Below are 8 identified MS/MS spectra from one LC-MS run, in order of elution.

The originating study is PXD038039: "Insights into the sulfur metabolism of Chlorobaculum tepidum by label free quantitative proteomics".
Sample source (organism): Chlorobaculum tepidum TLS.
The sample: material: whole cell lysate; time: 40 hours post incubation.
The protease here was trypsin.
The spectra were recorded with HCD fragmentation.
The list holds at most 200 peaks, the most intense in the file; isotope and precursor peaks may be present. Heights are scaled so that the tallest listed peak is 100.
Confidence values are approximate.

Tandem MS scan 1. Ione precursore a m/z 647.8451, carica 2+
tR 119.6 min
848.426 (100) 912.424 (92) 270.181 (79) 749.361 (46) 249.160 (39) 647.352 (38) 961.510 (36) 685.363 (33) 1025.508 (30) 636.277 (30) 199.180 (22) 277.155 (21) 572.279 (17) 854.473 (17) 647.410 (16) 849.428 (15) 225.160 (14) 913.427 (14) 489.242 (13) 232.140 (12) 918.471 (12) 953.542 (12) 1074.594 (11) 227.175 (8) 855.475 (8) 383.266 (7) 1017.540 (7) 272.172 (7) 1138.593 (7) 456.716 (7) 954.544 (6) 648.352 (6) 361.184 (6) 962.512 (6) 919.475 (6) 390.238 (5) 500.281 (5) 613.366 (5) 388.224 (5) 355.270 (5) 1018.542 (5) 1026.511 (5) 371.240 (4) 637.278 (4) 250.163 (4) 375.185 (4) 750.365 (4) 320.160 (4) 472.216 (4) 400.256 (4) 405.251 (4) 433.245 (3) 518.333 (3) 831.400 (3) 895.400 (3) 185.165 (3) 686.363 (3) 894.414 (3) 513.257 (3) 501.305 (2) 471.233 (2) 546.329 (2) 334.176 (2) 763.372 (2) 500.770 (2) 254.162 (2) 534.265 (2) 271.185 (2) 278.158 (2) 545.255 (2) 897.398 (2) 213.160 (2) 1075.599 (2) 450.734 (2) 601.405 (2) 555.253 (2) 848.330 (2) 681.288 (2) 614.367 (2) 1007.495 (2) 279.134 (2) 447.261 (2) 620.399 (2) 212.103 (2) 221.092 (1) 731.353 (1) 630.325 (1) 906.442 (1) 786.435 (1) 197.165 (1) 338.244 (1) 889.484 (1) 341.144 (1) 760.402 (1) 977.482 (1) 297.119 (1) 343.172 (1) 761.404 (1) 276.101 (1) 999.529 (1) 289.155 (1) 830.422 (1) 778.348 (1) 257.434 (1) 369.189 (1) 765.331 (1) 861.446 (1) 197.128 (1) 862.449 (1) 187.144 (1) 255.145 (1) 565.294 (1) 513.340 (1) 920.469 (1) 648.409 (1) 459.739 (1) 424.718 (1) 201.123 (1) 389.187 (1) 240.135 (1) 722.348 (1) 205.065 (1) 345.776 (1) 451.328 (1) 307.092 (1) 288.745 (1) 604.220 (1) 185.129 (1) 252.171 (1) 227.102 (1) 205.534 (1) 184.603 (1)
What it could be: {"GVLIYLM(+15.99)QEGR": "very high, 99%"}
Molecular formula: C57H95N15O17S | Calculated monoisotopic mass: 1293.6751 Da | Matched intensity: 66% | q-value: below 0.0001
Explained peaks:
- 185.165: internal VL-CO
- 199.180: internal LI-CO
- 213.160: internal VL
- 227.175: internal LI
- 232.140: y2
- 252.171: b3-H2O
- 270.181: b3
- 271.185: b3 isotope
- 276.101: internal M(+15.99)Q
- 343.172: y3-H2O
- 355.270: a4
- 361.184: y3
- 375.185: y6²⁺
- 383.266: b4
- 389.187: internal LM(+15.99)Q
- 390.238: internal LIY
- 424.718: y7-CH4SO²⁺
- 456.716: y7²⁺
- 471.233: y4-H2O
- 472.216: y4-NH3
- 489.242: y4
- 513.257: y8²⁺
- 518.333: a5
- 546.329: b5
- 572.279: y5-CH4SO
- 636.277: y5
- 637.278: y5 isotope
- 685.363: y6-CH4SO
- 686.363: y6-CH4SO isotope
- 731.353: y6-H2O
- 749.361: y6
- 750.365: y6 isotope
- 848.426: y7-CH4SO
- 849.428: y7-CH4SO isotope
- 894.414: y7-H2O
- 895.400: y7-NH3
- 912.424: y7
- 913.427: y7 isotope
- 961.510: y8-CH4SO
- 962.512: y8-CH4SO isotope
- 1007.495: y8-H2O
- 1025.508: y8
- 1026.511: y8 isotope
- 1074.594: y9-CH4SO
- 1075.599: y9-CH4SO isotope
- 1138.593: y9
Probable co-eluting peptide: YLVGTM(+15.99)IEVPR [z=2] - y2 272.172, b2 277.155, y3 371.240, b4 433.245, y4 500.281, y5 613.366, y6 760.402, y7 861.446, y8 918.471, y9 1017.540

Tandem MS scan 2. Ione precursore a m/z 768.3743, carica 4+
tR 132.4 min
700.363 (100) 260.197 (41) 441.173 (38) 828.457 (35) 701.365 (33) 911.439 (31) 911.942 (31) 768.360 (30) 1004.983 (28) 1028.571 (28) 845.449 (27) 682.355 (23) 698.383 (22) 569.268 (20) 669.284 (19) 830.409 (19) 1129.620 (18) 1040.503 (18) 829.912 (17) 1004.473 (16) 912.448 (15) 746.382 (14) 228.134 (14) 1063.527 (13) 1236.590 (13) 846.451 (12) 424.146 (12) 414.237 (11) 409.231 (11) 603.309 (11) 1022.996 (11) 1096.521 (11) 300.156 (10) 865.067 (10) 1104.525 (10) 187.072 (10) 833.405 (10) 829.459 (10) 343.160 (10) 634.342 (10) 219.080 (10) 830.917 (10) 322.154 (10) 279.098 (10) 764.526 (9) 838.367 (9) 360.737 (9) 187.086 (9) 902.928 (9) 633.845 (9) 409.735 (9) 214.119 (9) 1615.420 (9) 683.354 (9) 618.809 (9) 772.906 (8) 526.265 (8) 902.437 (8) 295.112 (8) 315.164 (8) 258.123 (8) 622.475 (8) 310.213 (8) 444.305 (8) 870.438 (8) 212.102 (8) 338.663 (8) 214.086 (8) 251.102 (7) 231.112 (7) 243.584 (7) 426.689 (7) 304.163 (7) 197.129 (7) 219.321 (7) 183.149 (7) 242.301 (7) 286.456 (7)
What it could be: {"VKGEIGNFM(+15.99)AWYDYNHTTVKPGGNDIK": "very high, 99%"}
Molecular formula: C138H204N36O42S | Calculated monoisotopic mass: 3069.4655 Da | Matched intensity: 64% | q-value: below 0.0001
Explained peaks:
- 187.072: internal GE
- 212.102: internal PGG
- 219.080: internal M(+15.99)A
- 251.102: internal YD-CO
- 258.123: internal AW
- 260.197: y2
- 279.098: internal YD
- 295.112: internal FM(+15.99)
- 300.156: internal GEI
- 315.164: internal KGE
- 343.160: internal NDI
- 414.237: b4
- 441.173: internal PGGND
- 603.309: y6
- 633.845: y12²⁺
- 634.342: y12²⁺ isotope
- 682.355: y7-H2O
- 683.354: y7-H2O isotope
- 698.383: b7
- 700.363: y7
- 701.365: y7 isotope
- 828.457: y8
- 829.459: y8 isotope
- 829.912: y15²⁺
- 830.409: y15²⁺ isotope
- 830.917: y15²⁺ 2nd isotope
- 845.449: b8
- 846.451: b8 isotope
- 902.437: y16-H2O²⁺
- 911.439: y16²⁺
- 911.942: y16²⁺ isotope
- 912.448: y16²⁺ 2nd isotope
- 1004.473: y17²⁺
- 1004.983: y17²⁺ isotope
- 1028.571: y10
- 1063.527: b10
- 1104.525: y19-H2O²⁺
- 1129.620: y11

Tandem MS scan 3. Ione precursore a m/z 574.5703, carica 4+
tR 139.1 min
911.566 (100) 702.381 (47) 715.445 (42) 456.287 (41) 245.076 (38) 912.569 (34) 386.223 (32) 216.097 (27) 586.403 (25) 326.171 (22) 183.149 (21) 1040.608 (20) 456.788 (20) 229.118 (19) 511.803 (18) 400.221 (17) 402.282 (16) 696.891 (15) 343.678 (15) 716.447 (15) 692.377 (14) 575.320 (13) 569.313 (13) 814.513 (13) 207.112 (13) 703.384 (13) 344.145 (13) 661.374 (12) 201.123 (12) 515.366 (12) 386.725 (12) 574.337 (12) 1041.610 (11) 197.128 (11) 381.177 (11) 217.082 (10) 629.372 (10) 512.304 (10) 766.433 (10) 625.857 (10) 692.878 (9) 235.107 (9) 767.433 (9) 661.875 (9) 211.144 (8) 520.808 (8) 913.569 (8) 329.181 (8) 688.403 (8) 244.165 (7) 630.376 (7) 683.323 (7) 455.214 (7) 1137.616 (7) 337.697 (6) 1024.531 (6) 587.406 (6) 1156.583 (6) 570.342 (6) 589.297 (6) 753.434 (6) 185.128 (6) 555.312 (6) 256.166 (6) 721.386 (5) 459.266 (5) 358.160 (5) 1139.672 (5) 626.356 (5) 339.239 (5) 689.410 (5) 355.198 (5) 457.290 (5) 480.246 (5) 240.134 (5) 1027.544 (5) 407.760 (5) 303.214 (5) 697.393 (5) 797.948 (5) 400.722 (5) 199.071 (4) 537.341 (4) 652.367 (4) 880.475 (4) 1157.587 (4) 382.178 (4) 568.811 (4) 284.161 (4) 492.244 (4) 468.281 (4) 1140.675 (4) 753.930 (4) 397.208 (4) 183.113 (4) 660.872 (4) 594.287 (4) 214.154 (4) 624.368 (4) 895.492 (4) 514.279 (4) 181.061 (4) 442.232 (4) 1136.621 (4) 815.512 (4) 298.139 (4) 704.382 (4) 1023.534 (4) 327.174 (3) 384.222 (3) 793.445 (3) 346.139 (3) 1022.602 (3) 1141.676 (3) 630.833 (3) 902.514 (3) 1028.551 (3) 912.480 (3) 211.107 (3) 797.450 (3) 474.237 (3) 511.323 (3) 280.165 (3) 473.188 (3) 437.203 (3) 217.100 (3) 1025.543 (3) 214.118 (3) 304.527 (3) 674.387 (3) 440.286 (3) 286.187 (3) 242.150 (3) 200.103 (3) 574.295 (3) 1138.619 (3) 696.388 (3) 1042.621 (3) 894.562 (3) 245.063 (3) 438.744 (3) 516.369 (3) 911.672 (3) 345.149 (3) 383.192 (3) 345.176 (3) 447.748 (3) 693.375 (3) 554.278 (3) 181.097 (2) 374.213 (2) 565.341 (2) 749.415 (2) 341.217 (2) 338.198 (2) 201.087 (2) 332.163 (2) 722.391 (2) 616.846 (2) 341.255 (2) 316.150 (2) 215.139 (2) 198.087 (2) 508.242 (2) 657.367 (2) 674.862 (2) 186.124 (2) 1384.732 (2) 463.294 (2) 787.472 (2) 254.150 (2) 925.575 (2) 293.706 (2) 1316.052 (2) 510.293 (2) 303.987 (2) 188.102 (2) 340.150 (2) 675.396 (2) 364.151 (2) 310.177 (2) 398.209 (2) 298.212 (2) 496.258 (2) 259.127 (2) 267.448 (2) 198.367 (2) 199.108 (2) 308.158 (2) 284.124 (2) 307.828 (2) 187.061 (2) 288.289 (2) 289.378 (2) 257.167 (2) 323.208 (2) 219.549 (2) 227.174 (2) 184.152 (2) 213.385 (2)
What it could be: {"FSEKPIPIDEVEPVEAIVKR": "very high, 99%"}
Molecular formula: C105H171N25O32 | Calculated monoisotopic mass: 2294.2522 Da | Matched intensity: 63% | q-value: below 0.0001
Explained peaks:
- 183.149: internal PI-CO
- 184.152: internal PI-CO isotope
- 185.128: internal AI
- 197.128: internal PV
- 199.071: internal SE-H2O
- 201.087: internal EA
- 201.123: internal ID-CO
- 207.112: a2
- 211.144: internal PI
- 217.082: internal SE
- 229.118: internal ID
- 235.107: b2
- 245.076: internal DE
- 286.187: y2-NH3
- 293.706: y5²⁺
- 303.214: y2
- 304.527: y8³⁺
- 326.171: internal PID
- 327.174: internal PID isotope
- 339.239: internal KPI
- 340.150: internal IDE-H2O
- 341.255: internal IVK
- 344.145: internal DEV
- 345.149: internal DEV isotope
- 345.176: internal SEK
- 346.139: b3-H2O
- 355.198: internal EKP
- 358.160: internal IDE
- 364.151: b3
- 397.208: internal PVEA
- 398.209: internal PVEA isotope
- 400.221: b7²⁺
- 400.722: b7²⁺ isotope
- 402.282: y3
- 407.760: y7²⁺
- 442.232: internal SEKP
- 455.214: internal PIDE
- 456.287: y8²⁺
- 456.788: y8²⁺ isotope
- 457.290: y8²⁺ 2nd isotope
- 468.281: internal EKPI
- 473.188: internal DEVE
- 474.237: b4-H2O
- 492.244: b4
- 510.293: internal PVEAI
- 511.803: y9-H2O²⁺
- 512.304: y9-H2O²⁺ isotope
- 514.279: b9²⁺
- 515.366: y4
- 516.369: y4 isotope
- 520.808: y9²⁺
- 554.278: internal PIDEV
- 570.342: y10²⁺
- 586.403: y5
- 587.406: y5 isotope
- 589.297: b5
- 625.857: y11-H2O²⁺
- 626.356: y11-H2O²⁺ isotope
- 674.387: a6
- 675.396: a6 isotope
- 683.323: internal PIDEVE
- 692.377: y12²⁺
- 692.878: y12²⁺ isotope
- 693.375: y12²⁺ 2nd isotope
- 702.381: b6
- 703.384: b6 isotope
- 704.382: b6 2nd isotope
- 715.445: y6
- 716.447: y6 isotope
- 797.450: y14²⁺
- 797.948: y14²⁺ isotope
- 814.513: y7
- 815.512: y7 isotope
- 895.492: b8-NH3
- 902.514: y16²⁺
- 911.566: y8
- 912.569: y8 isotope
- 913.569: y8 2nd isotope
- 1022.602: y9-H2O
- 1027.544: b9
- 1028.551: b9 isotope
- 1040.608: y9
- 1041.610: y9 isotope
- 1042.621: y9 2nd isotope
- 1139.672: y10
- 1140.675: y10 isotope
- 1141.676: y10 2nd isotope
- 1156.583: b10
- 1157.587: b10 isotope
Probable co-eluting peptide: TNLAAILEQHGIANVR [z=3] - b2 216.097, b3 329.181, y4 459.266, y6 629.372, y7 766.433, y9 1023.534, y10 1136.621

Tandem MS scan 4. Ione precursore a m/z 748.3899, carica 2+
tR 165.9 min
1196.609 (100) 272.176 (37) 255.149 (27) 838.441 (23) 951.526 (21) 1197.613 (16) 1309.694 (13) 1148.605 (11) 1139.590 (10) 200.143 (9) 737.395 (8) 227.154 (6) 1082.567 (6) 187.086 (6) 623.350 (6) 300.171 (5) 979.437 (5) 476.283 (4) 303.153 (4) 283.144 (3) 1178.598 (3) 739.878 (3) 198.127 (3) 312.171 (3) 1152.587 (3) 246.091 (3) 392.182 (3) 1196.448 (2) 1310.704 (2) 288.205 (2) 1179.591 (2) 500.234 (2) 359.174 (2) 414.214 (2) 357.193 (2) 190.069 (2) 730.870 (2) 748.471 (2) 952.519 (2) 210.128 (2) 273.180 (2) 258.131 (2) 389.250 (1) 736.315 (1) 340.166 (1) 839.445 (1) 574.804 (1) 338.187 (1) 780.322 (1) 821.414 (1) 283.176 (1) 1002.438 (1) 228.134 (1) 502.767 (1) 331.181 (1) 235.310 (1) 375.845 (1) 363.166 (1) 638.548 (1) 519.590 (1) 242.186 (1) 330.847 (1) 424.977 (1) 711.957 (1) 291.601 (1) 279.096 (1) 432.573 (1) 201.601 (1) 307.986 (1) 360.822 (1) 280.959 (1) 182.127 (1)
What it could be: {"WLGGMLTNFSTIR": "very high, 99%"}
Molecular formula: C68H106N18O18S | Calculated monoisotopic mass: 1494.7653 Da | Matched intensity: 68% | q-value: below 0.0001
Explained peaks:
- 228.134: internal LGG
- 246.091: internal GGM
- 272.176: a2
- 273.180: a2 isotope
- 288.205: y2
- 300.171: b2
- 357.193: b3
- 359.174: internal LGGM
- 363.166: internal TNF
- 389.250: y3
- 414.214: b4
- 476.283: y4
- 623.350: y5
- 737.395: y6
- 739.878: p-NH3²⁺
- 821.414: y7-NH3
- 838.441: y7
- 839.445: y7 isotope
- 951.526: y8
- 1082.567: y9
- 1139.590: y10
- 1178.598: y11-H2O
- 1196.609: y11
- 1197.613: y11 isotope
- 1309.694: y12
- 1310.704: y12 isotope

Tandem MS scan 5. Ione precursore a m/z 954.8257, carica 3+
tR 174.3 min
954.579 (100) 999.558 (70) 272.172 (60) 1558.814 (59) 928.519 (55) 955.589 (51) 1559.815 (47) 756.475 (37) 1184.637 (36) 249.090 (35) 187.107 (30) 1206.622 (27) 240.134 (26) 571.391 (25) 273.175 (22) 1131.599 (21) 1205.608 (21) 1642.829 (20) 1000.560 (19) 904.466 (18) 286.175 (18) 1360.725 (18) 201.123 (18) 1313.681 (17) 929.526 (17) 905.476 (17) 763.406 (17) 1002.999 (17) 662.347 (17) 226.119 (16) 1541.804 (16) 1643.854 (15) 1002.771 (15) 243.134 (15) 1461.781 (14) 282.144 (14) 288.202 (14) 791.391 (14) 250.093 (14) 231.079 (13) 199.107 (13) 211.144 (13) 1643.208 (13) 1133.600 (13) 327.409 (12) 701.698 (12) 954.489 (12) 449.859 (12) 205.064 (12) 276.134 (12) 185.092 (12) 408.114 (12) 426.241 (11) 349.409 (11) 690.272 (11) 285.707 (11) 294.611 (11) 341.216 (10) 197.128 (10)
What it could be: {"SVVTGIEMFQKTLDEGQAGDNAGLLLR": "high, 90%"}
Molecular formula: C123H204N34O42S | Calculated monoisotopic mass: 2861.4593 Da | Matched intensity: 28% | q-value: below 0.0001
Explained peaks:
- 187.107: b2
- 286.175: b3
- 288.202: y2
- 571.391: y5
- 756.475: y7
- 928.519: y9
- 929.526: y9 isotope
- 999.558: y10
- 1000.560: y10 isotope
- 1184.637: y12
- 1313.681: y13
- 1541.804: y15
- 1642.829: y16

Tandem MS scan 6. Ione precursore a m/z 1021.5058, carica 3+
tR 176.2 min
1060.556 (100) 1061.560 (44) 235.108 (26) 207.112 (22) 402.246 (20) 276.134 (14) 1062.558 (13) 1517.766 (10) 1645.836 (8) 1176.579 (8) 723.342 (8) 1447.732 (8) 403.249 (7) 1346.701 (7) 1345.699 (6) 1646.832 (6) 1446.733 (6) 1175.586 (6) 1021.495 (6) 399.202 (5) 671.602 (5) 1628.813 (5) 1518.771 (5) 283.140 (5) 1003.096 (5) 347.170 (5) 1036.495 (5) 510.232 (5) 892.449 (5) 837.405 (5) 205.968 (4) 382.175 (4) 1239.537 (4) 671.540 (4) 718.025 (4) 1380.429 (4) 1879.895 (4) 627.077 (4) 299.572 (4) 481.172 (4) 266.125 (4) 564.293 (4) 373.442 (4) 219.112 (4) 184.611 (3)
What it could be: {"YAFQAGATVEEIHQATGIDPWFLDNIR": "high, 90%"}
Molecular formula: C140H204N36O42 | Calculated monoisotopic mass: 3061.4934 Da | Matched intensity: 78% | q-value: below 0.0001
Explained peaks:
- 207.112: a2
- 219.112: internal AF
- 235.108: b2
- 266.125: internal HQ
- 276.134: internal FQ
- 347.170: internal AFQ
- 382.175: b3
- 402.246: y3
- 403.249: y3 isotope
- 510.232: b4
- 1060.556: y8
- 1061.560: y8 isotope
- 1062.558: y8 2nd isotope
- 1175.586: y9
- 1176.579: y9 isotope
- 1345.699: y11
- 1346.701: y11 isotope
- 1446.733: y12
- 1447.732: y12 isotope
- 1517.766: y13
- 1518.771: y13 isotope
- 1628.813: y14-NH3
- 1645.836: y14
- 1646.832: y14 isotope

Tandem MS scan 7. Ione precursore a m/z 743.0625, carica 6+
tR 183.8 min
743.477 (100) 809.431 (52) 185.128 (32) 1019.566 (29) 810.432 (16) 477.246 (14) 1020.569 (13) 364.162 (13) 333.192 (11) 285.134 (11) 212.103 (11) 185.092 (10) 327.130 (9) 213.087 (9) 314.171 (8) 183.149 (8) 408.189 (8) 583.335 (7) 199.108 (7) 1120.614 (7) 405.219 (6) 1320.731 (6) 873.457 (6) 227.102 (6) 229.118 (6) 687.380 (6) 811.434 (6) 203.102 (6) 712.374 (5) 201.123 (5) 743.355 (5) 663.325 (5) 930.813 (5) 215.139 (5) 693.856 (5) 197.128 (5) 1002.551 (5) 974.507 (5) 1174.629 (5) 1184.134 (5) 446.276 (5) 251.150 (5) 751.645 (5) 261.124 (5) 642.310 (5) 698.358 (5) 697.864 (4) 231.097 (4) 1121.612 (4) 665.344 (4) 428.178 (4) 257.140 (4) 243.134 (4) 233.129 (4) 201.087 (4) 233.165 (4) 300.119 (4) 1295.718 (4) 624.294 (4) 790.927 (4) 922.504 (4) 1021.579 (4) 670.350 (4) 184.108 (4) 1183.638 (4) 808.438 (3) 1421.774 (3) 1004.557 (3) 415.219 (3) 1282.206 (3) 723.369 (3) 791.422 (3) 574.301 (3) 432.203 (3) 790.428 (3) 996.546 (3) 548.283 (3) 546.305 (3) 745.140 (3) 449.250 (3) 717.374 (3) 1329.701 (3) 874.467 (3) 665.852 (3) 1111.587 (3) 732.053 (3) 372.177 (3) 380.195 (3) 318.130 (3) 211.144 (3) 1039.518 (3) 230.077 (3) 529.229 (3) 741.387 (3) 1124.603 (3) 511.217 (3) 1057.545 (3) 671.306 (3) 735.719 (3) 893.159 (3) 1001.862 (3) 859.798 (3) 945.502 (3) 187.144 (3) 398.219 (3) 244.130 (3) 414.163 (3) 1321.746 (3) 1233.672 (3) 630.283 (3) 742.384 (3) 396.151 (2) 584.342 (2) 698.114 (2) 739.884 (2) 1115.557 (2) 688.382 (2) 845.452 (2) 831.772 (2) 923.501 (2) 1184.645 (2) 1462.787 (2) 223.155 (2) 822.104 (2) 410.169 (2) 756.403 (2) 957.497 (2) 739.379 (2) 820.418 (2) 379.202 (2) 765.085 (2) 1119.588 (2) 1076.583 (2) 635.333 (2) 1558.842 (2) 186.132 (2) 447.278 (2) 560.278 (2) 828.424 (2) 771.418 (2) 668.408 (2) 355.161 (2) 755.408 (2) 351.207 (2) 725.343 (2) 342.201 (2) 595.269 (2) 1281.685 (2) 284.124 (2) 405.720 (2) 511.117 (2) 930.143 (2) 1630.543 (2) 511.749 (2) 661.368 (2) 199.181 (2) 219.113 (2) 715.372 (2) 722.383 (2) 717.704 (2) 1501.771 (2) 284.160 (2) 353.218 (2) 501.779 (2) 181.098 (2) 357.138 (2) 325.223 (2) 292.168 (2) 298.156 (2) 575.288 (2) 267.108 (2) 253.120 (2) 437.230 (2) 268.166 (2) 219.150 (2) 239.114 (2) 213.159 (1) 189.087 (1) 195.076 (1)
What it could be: {"AIETPNDTTLIFHFYKPVPEHLALFHTSLTPLPEHLWK": "high, 90%"}
Molecular formula: C213H314N50O55 | Calculated monoisotopic mass: 4452.3311 Da | Matched intensity: 40% | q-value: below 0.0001
Explained peaks:
- 185.128: b2
- 186.132: b2 isotope
- 292.168: y4²⁺
- 300.119: internal DTT-H2O
- 314.171: b3
- 318.130: internal DTT
- 325.223: internal KPV
- 327.130: internal PND
- 333.192: y2
- 364.162: internal PEH
- 380.195: internal EHL
- 398.219: internal IFH
- 405.219: y6²⁺
- 405.720: y6²⁺ isotope
- 415.219: b4
- 428.178: internal TPND
- 432.203: internal FHF
- 437.230: internal HLW
- 446.276: y3
- 447.278: y3 isotope
- 477.246: internal PEHL
- 501.779: y8-NH3²⁺
- 529.229: internal PNDTT
- 548.283: internal PEHLA
- 560.278: internal PVPEH
- 574.301: internal PLPEH
- 583.335: y4
- 584.342: y4 isotope
- 595.269: internal FHFY
- 642.310: internal PNDTTL
- 661.368: internal PEHLAL
- 663.325: internal PEHLW
- 687.380: internal PLPEHL
- 688.382: internal PLPEHL isotope
- 712.374: y5
- 809.431: y6
- 810.432: y6 isotope
- 811.434: y6 2nd isotope
- 1019.566: y8
- 1020.569: y8 isotope
- 1021.579: y8 2nd isotope
- 1120.614: y9
- 1121.612: y9 isotope
- 1174.629: y20-H2O²⁺
- 1183.638: y20²⁺
- 1184.134: y20²⁺ isotope
- 1184.645: y20²⁺ 2nd isotope
- 1281.685: y22²⁺
- 1320.731: y11
- 1421.774: y12
- 1558.842: y13

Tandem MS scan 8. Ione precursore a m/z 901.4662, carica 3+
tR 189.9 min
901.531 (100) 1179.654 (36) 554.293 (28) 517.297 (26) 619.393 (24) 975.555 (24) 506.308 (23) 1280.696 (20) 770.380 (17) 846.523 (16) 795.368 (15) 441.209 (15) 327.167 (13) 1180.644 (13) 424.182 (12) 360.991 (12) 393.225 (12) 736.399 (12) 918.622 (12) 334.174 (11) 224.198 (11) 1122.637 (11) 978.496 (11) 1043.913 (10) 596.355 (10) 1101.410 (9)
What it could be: {"IGYVSQM(+15.99)ISADGALTGFENLLLFAR": "high, 90%"}
Molecular formula: C122H192N30O37S | Calculated monoisotopic mass: 2701.3785 Da | Matched intensity: 38% | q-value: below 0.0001
Explained peaks:
- 334.174: b3
- 393.225: y3
- 506.308: y4
- 619.393: y5
- 795.368: b7
- 846.523: y7
- 975.555: y8
- 1122.637: y9
- 1179.654: y10
- 1280.696: y11